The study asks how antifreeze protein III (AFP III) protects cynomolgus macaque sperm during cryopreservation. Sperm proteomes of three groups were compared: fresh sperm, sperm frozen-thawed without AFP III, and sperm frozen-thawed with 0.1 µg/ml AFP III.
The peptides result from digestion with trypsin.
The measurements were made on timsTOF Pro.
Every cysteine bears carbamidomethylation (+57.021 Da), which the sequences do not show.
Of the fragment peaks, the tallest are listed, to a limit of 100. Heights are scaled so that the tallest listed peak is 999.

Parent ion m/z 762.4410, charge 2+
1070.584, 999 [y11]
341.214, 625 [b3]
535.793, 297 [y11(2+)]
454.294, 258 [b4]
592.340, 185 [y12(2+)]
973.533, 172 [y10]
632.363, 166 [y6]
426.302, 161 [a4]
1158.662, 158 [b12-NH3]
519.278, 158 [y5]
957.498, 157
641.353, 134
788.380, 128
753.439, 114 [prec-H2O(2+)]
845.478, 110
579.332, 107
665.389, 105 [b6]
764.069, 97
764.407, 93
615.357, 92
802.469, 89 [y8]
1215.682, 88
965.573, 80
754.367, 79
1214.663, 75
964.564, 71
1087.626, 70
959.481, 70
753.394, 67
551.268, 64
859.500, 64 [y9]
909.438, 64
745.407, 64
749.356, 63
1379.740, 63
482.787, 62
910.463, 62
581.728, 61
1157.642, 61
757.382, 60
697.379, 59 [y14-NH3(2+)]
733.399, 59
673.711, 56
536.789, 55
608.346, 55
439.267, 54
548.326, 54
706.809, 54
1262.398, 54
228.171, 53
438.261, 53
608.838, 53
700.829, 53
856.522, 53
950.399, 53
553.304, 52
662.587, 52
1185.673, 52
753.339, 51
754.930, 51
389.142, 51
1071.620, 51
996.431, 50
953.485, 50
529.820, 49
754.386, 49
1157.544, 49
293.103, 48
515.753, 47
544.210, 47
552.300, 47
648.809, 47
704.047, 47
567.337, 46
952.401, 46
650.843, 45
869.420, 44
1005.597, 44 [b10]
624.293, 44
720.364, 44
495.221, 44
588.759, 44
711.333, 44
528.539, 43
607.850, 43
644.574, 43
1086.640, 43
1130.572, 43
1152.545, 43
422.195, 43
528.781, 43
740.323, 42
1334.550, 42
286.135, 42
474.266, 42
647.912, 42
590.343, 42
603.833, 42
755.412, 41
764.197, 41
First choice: ILNLPNGGIIGISSR
Match probability: 99%
Calculated mass: 1522.8831 Da; Share of listed intensity explained: 43%; Cleavages seen: 7 of 14; Precursor neutral mass: 1522.867 Da